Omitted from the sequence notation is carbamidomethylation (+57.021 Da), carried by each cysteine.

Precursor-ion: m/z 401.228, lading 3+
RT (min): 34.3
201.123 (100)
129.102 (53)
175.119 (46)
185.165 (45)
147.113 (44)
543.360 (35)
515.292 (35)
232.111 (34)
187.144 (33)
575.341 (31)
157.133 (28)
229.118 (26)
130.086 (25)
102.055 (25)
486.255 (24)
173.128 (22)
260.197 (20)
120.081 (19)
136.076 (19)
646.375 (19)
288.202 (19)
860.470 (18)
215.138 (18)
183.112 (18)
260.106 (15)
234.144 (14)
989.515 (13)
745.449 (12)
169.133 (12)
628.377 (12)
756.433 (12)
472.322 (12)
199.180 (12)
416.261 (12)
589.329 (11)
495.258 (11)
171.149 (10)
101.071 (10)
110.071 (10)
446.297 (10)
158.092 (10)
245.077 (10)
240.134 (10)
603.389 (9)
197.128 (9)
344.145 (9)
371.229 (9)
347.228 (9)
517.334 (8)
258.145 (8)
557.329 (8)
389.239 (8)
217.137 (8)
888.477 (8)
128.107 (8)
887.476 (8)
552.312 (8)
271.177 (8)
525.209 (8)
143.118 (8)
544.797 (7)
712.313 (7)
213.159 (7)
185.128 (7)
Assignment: LVEDVEKELK
ID confidence: 0.99
Molecular formula: C53H92N12O19
Theoretical neutral mass: 1200.6602 Da
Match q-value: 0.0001
Fragment annotation:
201.123 (100) (unassigned)
129.102 (53) (y1-H2O)
175.119 (46) (unassigned)
185.165 (45) (a2)
147.113 (44) (y1)
543.360 (35) (unassigned)
515.292 (35) (unassigned)
232.111 (34) (unassigned)
187.144 (33) (unassigned)
575.341 (31) (unassigned)
157.133 (28) (unassigned)
229.118 (26) (unassigned)
130.086 (25) (y1-NH3)
102.055 (25) (imm(E))
486.255 (24) (y8-H2O²⁺)
173.128 (22) (unassigned)
260.197 (20) (y2)
120.081 (19) (unassigned)
136.076 (19) (unassigned)
646.375 (19) (y5)
288.202 (19) (unassigned)
860.470 (18) (y7)
215.138 (18) (unassigned)
183.112 (18) (unassigned)
260.106 (15) (unassigned)
234.144 (14) (unassigned)
989.515 (13) (y8)
745.449 (12) (y6)
169.133 (12) (unassigned)
628.377 (12) (unassigned)
756.433 (12) (unassigned)
472.322 (12) (unassigned)
199.180 (12) (unassigned)
416.261 (12) (unassigned)
589.329 (11) (unassigned)
495.258 (11) (y8²⁺)
171.149 (10) (unassigned)
101.071 (10) (unassigned)
110.071 (10) (unassigned)
446.297 (10) (unassigned)
158.092 (10) (unassigned)
245.077 (10) (unassigned)
240.134 (10) (unassigned)
603.389 (9) (unassigned)
197.128 (9) (unassigned)
344.145 (9) (int. VED)
371.229 (9) (y3-H2O)
347.228 (9) (unassigned)
517.334 (8) (y4)
258.145 (8) (unassigned)
557.329 (8) (unassigned)
389.239 (8) (y3)
217.137 (8) (unassigned)
888.477 (8) (unassigned)
128.107 (8) (unassigned)
887.476 (8) (unassigned)
552.312 (8) (unassigned)
271.177 (8) (unassigned)
525.209 (8) (unassigned)
143.118 (8) (unassigned)
544.797 (7) (y9²⁺)
712.313 (7) (unassigned)
213.159 (7) (b2)
185.128 (7) (unassigned)

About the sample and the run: Sample origin: Actinia fragacea. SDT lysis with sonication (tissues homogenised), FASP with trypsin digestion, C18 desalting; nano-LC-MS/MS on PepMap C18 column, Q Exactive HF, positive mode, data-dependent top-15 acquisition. Sample details: material: nematocysts; extract: SDT buffer protein extract, trypsin digest. The digesting enzyme was trypsin. Instrument of acquisition: Q Exactive HF.